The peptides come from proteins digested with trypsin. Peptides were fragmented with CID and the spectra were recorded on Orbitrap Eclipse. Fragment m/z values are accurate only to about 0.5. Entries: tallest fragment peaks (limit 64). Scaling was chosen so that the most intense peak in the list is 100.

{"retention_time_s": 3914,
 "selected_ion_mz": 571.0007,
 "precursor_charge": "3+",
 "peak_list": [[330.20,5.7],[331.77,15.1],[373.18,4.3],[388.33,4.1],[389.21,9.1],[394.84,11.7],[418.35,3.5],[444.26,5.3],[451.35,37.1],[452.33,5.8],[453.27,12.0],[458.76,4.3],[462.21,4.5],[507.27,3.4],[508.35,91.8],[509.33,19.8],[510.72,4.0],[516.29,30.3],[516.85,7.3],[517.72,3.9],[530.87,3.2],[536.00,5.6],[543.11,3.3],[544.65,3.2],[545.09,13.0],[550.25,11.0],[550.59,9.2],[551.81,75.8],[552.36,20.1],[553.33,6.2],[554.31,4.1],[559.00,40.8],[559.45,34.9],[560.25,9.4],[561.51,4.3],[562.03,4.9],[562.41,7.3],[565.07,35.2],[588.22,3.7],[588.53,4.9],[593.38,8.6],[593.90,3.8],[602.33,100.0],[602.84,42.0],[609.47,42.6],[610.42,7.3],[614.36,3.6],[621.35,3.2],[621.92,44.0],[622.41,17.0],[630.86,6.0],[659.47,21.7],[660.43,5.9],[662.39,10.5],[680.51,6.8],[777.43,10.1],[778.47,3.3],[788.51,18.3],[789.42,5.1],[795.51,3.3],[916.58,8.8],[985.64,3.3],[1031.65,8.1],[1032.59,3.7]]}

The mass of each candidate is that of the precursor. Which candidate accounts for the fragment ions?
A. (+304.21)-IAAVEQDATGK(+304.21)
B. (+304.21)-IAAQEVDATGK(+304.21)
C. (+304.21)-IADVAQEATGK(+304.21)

Candidate A.

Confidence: 99%
Matched peaks: {"y5-18^2+": 389.21, "b5^2+": 394.84, "b1": 418.35, "y1": 451.35, "y1 isotope": 452.33, "y6-18^2+": 453.27, "b6^2+": 458.76, "y6^2+": 462.21, "y2": 508.35, "y2 isotope": 509.33, "b7^2+": 516.29, "b8^2+": 551.81, "parent-18^3+": 565.07, "b9-18^2+": 593.38, "b9^2+": 602.33, "y3": 609.47, "y3 isotope": 610.42, "b10-18^2+": 621.92, "b10^2+": 630.86, "b4": 659.47, "b4 isotope": 660.43, "y4-18": 662.39, "y4": 680.51, "y5-18": 777.43, "b5": 788.51, "b5 isotope": 789.42, "y5": 795.51, "b6": 916.58, "b7": 1031.65, "b7 isotope": 1032.59}